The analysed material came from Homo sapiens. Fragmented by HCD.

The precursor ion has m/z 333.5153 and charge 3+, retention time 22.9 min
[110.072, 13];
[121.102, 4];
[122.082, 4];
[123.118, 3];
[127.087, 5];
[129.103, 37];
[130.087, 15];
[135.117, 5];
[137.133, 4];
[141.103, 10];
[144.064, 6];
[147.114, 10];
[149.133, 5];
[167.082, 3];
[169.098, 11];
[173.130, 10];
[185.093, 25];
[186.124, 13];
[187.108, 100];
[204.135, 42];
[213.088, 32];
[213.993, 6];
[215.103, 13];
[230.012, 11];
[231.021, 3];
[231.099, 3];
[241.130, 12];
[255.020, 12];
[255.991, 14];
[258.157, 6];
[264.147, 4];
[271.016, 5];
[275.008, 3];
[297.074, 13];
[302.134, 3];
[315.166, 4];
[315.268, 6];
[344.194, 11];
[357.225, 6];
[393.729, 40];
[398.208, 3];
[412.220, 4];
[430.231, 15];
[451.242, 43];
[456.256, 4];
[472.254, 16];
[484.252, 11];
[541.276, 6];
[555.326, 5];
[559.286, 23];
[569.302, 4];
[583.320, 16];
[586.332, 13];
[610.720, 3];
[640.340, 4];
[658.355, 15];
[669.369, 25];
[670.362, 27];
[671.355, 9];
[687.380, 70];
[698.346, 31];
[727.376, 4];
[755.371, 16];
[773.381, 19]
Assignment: PDVTRPEGK
Conf.: very high
Modifications: none
Mass error: +4.8 ppm
Backbone bonds with an ion: 7 of 8
From protein: Histone-binding protein RBBP4 (RBBP4, Q09028)
Location: 51-59
Observed mass: 997.524 Da
Order not shown by the fragments: P6-E7
Fragment assignments:
[110.072, 13] [?];
[121.102, 4] [?];
[122.082, 4] [?];
[123.118, 3] [?];
[127.087, 5] [?];
[129.103, 37] [y1-H2O];
[130.087, 15] [y1-NH3];
[135.117, 5] [?];
[137.133, 4] [?];
[141.103, 10] [?];
[144.064, 6] [?];
[147.114, 10] [y1];
[149.133, 5] [?];
[167.082, 3] [?];
[169.098, 11] [?];
[173.130, 10] [?];
[185.093, 25] [a2];
[186.124, 13] [y2-H2O];
[187.108, 100] [y2-NH3];
[204.135, 42] [y2];
[213.088, 32] [b2];
[213.993, 6] [?];
[215.103, 13] [internal DV];
[230.012, 11] [?];
[231.021, 3] [?];
[231.099, 3] [?];
[241.130, 12] [?];
[255.020, 12] [?];
[255.991, 14] [?];
[258.157, 6] [internal TR];
[264.147, 4] [?];
[271.016, 5] [?];
[275.008, 3] [?];
[297.074, 13] [?];
[302.134, 3] [?];
[315.166, 4] [y3-H2O];
[315.268, 6] [?];
[344.194, 11] [y6++];
[357.225, 6] [internal VTR];
[393.729, 40] [y7++];
[398.208, 3] [b7++];
[412.220, 4] [y4-H2O];
[430.231, 15] [y4];
[451.242, 43] [y8++];
[456.256, 4] [?];
[472.254, 16] [internal DVTR];
[484.252, 11] [internal TRPE];
[541.276, 6] [?];
[555.326, 5] [?];
[559.286, 23] [?];
[569.302, 4] [b5];
[583.320, 16] [?];
[586.332, 13] [y5];
[610.720, 3] [?];
[640.340, 4] [?];
[658.355, 15] [?];
[669.369, 25] [y6-H2O];
[670.362, 27] [?];
[671.355, 9] [?];
[687.380, 70] [y6];
[698.346, 31] [?];
[727.376, 4] [?];
[755.371, 16] [?];
[773.381, 19] [?]